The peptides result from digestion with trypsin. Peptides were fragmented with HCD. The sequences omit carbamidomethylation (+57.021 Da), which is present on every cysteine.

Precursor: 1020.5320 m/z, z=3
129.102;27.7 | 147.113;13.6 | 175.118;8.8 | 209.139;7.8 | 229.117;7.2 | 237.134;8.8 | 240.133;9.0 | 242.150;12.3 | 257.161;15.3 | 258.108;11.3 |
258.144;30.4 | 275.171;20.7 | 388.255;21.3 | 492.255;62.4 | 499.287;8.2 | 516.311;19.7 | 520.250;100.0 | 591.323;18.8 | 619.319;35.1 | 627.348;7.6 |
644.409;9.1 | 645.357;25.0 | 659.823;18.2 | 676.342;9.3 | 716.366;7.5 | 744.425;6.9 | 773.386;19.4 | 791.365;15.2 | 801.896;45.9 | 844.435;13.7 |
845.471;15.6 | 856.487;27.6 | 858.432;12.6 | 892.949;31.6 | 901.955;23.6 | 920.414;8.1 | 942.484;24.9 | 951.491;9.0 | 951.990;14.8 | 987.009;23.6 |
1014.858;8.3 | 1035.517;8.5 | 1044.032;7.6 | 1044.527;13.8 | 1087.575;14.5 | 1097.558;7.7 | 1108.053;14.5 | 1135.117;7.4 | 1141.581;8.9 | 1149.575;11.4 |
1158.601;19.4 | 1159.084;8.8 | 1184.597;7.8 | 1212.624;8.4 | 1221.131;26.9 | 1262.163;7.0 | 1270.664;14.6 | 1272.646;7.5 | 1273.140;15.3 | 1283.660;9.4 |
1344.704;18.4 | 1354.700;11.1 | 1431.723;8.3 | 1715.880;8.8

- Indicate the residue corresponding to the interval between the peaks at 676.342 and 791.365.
  The residue mass of aspartate (D) is 115.027, which matches the gap of 115.023.

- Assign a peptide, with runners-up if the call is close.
  1) [-17.0265]-QGTLHVGDEIREINGISVANQTVEQLQK - 99%

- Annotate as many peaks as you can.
  129.102 [y1-H2O] | 147.113 [y1] | 209.139 [internal HV-CO] | 229.117 [internal VE] | 237.134 [internal HV] | 242.150 [internal QL] | 257.161 [y2-H2O] | 258.108 [internal EQ] | 258.144 [y2-NH3] | 275.171 [y2] | 388.255 [y3] | 492.255 [a5] | 499.287 [y4-NH3] | 516.311 [y4] | 520.250 [b5] | 591.323 [a6] | 619.319 [b6] | 627.348 [y5-H2O] | 645.357 [y5] | 659.823 [b12++] | 676.342 [b7] | 716.366 [b13++] | 744.425 [y6] | 773.386 [b14++] | 791.365 [b8] | 801.896 [b15++] | 845.471 [y7] | 858.432 [b16++] | 892.949 [b17-H2O++] | 901.955 [b17++] | 920.414 [b9] | 942.484 [b18-H2O++] | 951.491 [b18++] | 951.990 [b18++ isotope] | 987.009 [b19++] | 1014.858 [precursor-NH3+++] | 1035.517 [b20-NH3++] | 1044.032 [b20++] | 1044.527 [b20++ isotope] | 1087.575 [y9] | 1108.053 [b21++] | 1135.117 [y20++] | 1141.581 [y10-NH3] | 1149.575 [b22-H2O++] | 1158.601 [y10] | 1212.624 [y22-NH3++] | 1221.131 [y22++] | 1262.163 [y23-NH3++] | 1270.664 [y23++] | 1272.646 [b24++] | 1273.140 [b24++ isotope] | 1344.704 [y12] | 1431.723 [b13] | 1715.880 [b16]

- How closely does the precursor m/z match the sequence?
  The error is +1.9 ppm, given a calculated m/z of 1020.5301.